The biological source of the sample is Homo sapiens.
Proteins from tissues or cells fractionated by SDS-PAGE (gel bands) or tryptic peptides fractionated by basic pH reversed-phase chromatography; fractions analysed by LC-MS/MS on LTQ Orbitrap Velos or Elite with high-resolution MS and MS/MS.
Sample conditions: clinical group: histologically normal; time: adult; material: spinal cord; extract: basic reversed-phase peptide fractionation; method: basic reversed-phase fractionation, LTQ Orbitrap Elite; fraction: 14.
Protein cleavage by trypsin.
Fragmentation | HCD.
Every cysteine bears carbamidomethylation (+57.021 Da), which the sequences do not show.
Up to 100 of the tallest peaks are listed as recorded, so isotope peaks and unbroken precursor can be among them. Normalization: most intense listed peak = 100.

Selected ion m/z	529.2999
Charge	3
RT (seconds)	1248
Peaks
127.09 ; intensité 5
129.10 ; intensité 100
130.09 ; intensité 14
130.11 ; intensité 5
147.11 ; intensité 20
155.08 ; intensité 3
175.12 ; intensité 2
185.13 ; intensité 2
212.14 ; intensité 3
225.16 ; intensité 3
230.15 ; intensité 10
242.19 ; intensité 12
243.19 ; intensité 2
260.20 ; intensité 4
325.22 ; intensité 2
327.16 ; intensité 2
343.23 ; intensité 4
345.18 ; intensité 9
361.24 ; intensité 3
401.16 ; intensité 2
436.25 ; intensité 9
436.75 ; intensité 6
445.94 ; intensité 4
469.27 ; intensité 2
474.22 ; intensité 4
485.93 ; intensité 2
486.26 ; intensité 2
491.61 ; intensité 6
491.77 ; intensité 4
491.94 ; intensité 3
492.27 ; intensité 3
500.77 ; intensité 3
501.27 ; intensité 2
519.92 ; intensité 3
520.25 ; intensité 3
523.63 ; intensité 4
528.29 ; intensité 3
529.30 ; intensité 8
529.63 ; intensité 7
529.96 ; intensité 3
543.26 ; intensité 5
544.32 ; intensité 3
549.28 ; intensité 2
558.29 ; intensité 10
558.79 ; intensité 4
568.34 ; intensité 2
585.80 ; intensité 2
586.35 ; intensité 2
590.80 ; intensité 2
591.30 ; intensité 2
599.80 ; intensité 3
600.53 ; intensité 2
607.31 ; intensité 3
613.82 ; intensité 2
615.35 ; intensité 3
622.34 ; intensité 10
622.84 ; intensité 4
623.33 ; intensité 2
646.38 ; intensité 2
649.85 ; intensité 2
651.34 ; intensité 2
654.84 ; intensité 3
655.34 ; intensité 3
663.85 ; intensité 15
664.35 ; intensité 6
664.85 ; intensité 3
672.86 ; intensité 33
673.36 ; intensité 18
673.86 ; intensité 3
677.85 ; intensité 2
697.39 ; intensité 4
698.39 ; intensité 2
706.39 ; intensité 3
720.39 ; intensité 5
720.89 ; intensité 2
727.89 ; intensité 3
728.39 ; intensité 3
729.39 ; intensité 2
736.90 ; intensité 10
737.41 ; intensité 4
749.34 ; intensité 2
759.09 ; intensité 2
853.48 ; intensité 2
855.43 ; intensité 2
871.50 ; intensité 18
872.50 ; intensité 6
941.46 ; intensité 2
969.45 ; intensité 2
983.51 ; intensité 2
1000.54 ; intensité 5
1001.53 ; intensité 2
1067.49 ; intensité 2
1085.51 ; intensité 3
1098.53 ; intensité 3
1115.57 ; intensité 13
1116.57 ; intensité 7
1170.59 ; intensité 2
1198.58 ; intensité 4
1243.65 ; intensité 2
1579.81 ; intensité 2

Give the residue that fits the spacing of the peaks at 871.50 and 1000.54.
The step is 129.04; glutamate (E) has residue mass 129.04 and matches it.

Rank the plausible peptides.
LKTKDEPQRETLK
Confidence: 99%

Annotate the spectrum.
129.10 -> y1-H2O | 130.09 -> y1-NH3 | 130.11 -> y1-H2O isotope | 147.11 -> y1 | 212.14 -> int KT-H2O | 225.16 -> b2-NH3 | 230.15 -> int KT | 242.19 -> b2 | 243.19 -> b2 isotope | 260.20 -> y2 | 325.22 -> b3-H2O | 327.16 -> int TKD-H2O | 343.23 -> b3 | 345.18 -> int TKD | 361.24 -> y3 | 436.25 -> y7 2+ | 436.75 -> y7 2+ isotope | 474.22 -> int TKDE | 491.61 -> y12 3+ | 491.77 -> y8-H2O 2+ | 491.94 -> y12 3+ isotope | 492.27 -> y12 3+ 2nd isotope | 500.77 -> y8 2+ | 501.27 -> y8 2+ isotope | 523.63 -> parent-NH3 3+ | 529.30 -> parent 3+ | 529.63 -> parent 3+ isotope | 529.96 -> parent 3+ 2nd isotope | 549.28 -> y9-H2O 2+ | 558.29 -> y9 2+ | 558.79 -> y9 2+ isotope | 568.34 -> b5-H2O | 586.35 -> b5 | 613.82 -> y10-NH3 2+ | 622.34 -> y10 2+ | 622.84 -> y10 2+ isotope | 623.33 -> y10 2+ 2nd isotope | 646.38 -> y5 | 654.84 -> b11-H2O 2+ | 655.34 -> b11-NH3 2+ | 663.85 -> b11 2+ | 664.35 -> b11 2+ isotope | 664.85 -> b11 2+ 2nd isotope | 672.86 -> y11 2+ | 673.36 -> y11 2+ isotope | 673.86 -> y11 2+ 2nd isotope | 697.39 -> b6-H2O | 698.39 -> b6-H2O isotope | 720.39 -> b12 2+ | 720.89 -> b12 2+ isotope | 727.89 -> y12-H2O 2+ | 728.39 -> y12-H2O 2+ isotope | 736.90 -> y12 2+ | 737.41 -> y12 2+ isotope | 853.48 -> y7-H2O | 871.50 -> y7 | 872.50 -> y7 isotope | 983.51 -> y8-NH3 | 1000.54 -> y8 | 1098.53 -> y9-NH3 | 1115.57 -> y9 | 1116.57 -> y9 isotope | 1243.65 -> y10